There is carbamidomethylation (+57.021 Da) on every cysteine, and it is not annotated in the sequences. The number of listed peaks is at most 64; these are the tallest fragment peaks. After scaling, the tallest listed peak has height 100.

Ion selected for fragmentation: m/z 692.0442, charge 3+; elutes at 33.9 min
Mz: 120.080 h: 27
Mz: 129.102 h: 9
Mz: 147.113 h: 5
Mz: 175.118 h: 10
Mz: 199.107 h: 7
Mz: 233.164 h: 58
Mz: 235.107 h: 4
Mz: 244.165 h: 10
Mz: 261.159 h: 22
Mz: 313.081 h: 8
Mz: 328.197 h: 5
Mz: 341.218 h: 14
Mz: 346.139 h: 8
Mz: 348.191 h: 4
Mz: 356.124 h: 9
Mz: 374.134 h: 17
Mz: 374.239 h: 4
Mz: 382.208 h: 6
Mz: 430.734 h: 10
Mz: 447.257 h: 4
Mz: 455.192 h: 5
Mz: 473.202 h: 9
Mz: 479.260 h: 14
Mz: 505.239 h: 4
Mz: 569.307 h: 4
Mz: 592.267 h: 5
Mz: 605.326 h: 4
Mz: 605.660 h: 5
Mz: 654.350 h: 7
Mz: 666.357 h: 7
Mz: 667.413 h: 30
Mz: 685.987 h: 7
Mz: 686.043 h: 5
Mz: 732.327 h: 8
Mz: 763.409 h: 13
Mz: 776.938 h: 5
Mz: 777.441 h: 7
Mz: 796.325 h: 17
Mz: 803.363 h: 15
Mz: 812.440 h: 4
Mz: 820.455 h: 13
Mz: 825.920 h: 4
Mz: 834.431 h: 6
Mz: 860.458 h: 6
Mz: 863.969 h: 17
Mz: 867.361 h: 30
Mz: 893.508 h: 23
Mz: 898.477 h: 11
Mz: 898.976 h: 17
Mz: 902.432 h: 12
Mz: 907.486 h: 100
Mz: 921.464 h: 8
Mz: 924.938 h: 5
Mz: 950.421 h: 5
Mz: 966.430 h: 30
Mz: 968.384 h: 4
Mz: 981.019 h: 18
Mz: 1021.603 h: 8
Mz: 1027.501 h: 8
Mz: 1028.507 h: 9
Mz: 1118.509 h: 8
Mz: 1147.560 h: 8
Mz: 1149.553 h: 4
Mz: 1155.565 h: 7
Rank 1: LFSSSSNTTKKPEPPVNLK
Certainty: high
Other contenders: n/a
Calculated mass: 2073.1106 Da
Error: +0.1 ppm
Explained intensity: 52%
Bond coverage: 10 of 18
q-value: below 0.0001
Protein: C-Jun-amino-terminal kinase-interacting protein 4 (SPAG9, O60271)
Location: 559-577
Species: Homo sapiens
Stretches of unproven order: S6-K10, P12-E13, P14-V16, N17-L18
Annotation: [(120.080, "immonium F"), (129.102, "y1-H2O"), (147.113, "y1"), (233.164, "a2"), (235.107, "internal FS"), (261.159, "b2"), (348.191, "b3"), (374.239, "y3"), (447.257, "y8++"), (605.326, "y17+++"), (605.660, "y17+++ iso1"), (654.350, "y18+++"), (667.413, "y6"), (686.043, "precursor-H2O+++"), (776.938, "y14++"), (777.441, "y14++ iso1"), (820.455, "y15++"), (863.969, "y16++"), (893.508, "y8"), (898.477, "y17-H2O++"), (898.976, "y17-H2O++ iso1"), (907.486, "y17++"), (981.019, "y18++"), (1021.603, "y9")]

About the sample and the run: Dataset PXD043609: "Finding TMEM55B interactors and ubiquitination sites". Source organism: Homo sapiens. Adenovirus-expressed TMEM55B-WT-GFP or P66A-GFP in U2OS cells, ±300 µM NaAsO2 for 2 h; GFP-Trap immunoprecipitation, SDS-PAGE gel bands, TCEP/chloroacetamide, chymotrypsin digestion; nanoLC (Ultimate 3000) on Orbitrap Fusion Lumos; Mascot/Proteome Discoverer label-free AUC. Sample details: strain: U2OS; material: cells; genotype: overexpression of TMEM55B-GFP; extract: GFP immunoprecipitation, gel bands. Acquired on Orbitrap Fusion Lumos with HCD.